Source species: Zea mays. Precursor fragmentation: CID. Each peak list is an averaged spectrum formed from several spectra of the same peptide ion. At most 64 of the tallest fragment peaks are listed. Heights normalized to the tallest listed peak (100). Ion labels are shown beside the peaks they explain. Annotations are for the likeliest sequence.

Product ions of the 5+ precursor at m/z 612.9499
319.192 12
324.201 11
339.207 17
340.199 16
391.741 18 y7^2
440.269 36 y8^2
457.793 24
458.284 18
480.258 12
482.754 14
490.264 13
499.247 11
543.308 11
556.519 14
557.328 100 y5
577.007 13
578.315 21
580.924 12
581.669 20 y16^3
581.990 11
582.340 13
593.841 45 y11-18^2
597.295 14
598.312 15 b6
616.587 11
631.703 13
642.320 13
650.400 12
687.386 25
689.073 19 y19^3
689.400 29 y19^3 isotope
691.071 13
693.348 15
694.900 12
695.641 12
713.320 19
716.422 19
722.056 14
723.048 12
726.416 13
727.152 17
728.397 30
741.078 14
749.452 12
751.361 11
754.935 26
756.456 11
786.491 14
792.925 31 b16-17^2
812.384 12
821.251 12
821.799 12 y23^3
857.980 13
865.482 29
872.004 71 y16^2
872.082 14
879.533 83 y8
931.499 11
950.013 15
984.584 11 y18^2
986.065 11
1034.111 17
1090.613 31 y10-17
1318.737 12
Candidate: VGEPSKPATEPPKPSVVRPIDPPKPSVVR, 90%
Chemical formula: C138H230N38O40
Theoretical neutral mass: 3059.7132 Da
Explained intensity: 41%
Bonds covered: 7 of 28